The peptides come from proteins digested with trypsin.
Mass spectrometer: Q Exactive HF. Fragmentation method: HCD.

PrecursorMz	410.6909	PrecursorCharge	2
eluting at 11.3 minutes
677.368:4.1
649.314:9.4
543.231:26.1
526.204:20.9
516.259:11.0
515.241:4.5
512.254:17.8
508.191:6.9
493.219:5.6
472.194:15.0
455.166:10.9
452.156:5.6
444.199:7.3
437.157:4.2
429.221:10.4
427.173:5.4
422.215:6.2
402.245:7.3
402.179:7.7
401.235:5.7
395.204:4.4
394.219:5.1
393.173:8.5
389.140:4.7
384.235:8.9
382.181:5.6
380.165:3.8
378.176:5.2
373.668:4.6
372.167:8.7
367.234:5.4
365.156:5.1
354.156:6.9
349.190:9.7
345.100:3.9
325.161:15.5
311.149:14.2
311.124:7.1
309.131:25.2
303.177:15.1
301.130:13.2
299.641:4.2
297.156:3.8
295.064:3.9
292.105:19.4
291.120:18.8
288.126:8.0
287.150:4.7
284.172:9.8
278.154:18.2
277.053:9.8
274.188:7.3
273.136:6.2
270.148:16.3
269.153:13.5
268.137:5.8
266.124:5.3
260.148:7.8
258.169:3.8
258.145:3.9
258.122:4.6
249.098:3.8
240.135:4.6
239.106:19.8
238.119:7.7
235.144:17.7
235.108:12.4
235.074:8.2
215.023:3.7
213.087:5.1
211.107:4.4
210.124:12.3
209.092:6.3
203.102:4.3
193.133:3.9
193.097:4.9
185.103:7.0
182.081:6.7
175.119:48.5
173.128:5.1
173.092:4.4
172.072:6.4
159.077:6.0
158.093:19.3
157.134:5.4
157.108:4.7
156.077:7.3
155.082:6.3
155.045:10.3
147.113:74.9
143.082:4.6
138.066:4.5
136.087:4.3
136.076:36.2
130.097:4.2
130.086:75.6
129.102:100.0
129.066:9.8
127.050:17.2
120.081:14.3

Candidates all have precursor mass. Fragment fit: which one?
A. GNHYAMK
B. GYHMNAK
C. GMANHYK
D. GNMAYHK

A - GNHYAMK. Matched b and y ions stand at 11 for A, 2 for B, 2 for C and 6 for D.

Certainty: firm
Matched peaks: 129.10 -> y1-H2O+, 130.09 -> y1-NH3+, 136.08 -> Y immonium, 147.11 -> y1+, 155.05 -> b2-NH3+, 172.07 -> b2+, 278.15 -> y2+, 291.12 -> b3-H2O+, 292.11 -> b3-NH3+, 309.13 -> b3+, 325.16 -> y5++, 349.19 -> y3+, 372.17 -> internal HYA, 373.67 -> y6-NH3++, 382.18 -> y6++, 402.18 -> parent-NH3++, 444.20 -> a4+, 455.17 -> b4-NH3+, 472.19 -> b4+, 512.25 -> y4+, 526.20 -> b5-NH3+, 543.23 -> b5+, 649.31 -> y5+